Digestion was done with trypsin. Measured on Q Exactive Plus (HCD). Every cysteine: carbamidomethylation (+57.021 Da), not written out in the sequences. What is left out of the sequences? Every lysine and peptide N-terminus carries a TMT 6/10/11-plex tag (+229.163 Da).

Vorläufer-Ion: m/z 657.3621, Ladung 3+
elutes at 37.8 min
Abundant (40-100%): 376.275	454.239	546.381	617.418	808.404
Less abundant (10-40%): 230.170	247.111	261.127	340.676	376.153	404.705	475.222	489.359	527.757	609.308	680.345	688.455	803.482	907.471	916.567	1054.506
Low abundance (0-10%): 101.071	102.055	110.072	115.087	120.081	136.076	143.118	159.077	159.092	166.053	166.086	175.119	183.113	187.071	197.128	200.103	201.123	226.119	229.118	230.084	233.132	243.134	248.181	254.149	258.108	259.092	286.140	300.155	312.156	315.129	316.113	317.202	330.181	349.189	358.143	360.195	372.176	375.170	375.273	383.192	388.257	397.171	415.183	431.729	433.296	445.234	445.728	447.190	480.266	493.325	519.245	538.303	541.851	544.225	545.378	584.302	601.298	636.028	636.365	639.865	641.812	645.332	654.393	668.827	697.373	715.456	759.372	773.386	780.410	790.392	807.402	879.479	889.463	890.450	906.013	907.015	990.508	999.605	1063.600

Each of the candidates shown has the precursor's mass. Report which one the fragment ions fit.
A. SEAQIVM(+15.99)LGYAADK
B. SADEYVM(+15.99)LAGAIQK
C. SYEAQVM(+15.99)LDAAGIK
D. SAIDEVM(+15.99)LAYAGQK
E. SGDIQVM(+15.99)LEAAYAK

Result: C, SYEAQVM(+15.99)LDAAGIK. Compare the matched b and y ions: 3 for A, 4 for B, 15 for C, 2 for D and 2 for E.

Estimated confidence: secure
Annotated peaks: 101.071 Imm-Q; 102.055 Imm-E; 136.076 Imm-Y; 159.077 internal-DA-CO; 187.071 internal-DA; 200.103 internal-AQ; 201.123 internal-LD-CO; 229.118 internal-LD; 230.170 cleaved tag; 233.132 internal-M(+15.99)L-CO; 247.111 internal-VM(+15.99); 258.108 internal-DAA; 261.127 internal-M(+15.99)L; 300.155 internal-LDA; 315.129 internal-DAAG; 317.202 b1; 360.195 internal-VM(+15.99)L; 375.170 internal-QVM(+15.99); 376.153 internal-M(+15.99)LD; 376.275 y1; 447.190 internal-M(+15.99)LDA; 475.222 internal-VM(+15.99)LD; 480.266 b2; 489.359 y2; 546.381 y3; 609.308 b3; 617.418 y4; 636.028 p-CH4SO+++; 636.365 p-CH4SO+++ isotope; 680.345 b4; 688.455 y5; 780.410 a5; 790.392 b5-H2O; 803.482 y6; 808.404 b5; 879.479 a6; 889.463 b6-H2O; 890.450 b6-NH3; 907.471 b6; 916.567 y7; 990.508 b7-CH4SO; 999.605 y8-CH4SO; 1054.506 b7; 1063.600 y8